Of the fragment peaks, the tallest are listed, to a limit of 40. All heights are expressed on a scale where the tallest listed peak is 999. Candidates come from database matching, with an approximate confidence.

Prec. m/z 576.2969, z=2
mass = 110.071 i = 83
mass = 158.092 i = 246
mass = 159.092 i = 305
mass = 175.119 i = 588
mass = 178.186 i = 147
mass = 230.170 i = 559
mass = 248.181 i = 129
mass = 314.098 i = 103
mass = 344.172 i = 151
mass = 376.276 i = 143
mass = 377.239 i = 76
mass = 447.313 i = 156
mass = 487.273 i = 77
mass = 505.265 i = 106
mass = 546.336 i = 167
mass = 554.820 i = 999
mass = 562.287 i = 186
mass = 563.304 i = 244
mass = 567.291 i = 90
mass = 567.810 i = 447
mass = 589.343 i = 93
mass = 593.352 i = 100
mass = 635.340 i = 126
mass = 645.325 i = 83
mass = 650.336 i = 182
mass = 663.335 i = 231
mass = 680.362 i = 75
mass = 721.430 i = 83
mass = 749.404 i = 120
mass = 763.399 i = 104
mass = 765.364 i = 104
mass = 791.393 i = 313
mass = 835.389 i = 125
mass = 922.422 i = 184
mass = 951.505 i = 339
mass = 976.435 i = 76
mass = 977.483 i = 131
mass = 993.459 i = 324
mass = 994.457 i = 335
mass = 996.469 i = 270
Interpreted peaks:
- 175.119: y1
- 230.170: intact tag
- 791.393: b6
- 159.092: immonium W
- 158.092: y1-NH3
- 663.335: b5
- 562.287: b4
- 344.172: y2-NH3
- 635.340: a5
- 835.389: y7
- 505.265: b3
- 763.399: a6
- 567.291: p-H2O²⁺
- 645.325: b5-H2O
Call: [TMT6plex]-SGMGTQWR
How sure: 99%
Formula: C46[13C]4H79N14[15N]O14S | Calculated mass: 1150.5756 Da | Intensity explained: 38% | Cleavages seen: 6 of 7 | Organism: Homo sapiens | Residues whose order the peaks leave open: G2-M3

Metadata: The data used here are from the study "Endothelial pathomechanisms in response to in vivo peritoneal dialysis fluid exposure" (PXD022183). Organism of origin: Homo sapiens. Peptides were generated by digestion with trypsin. Instrument used: Q Exactive. Fragmentation used: HCD.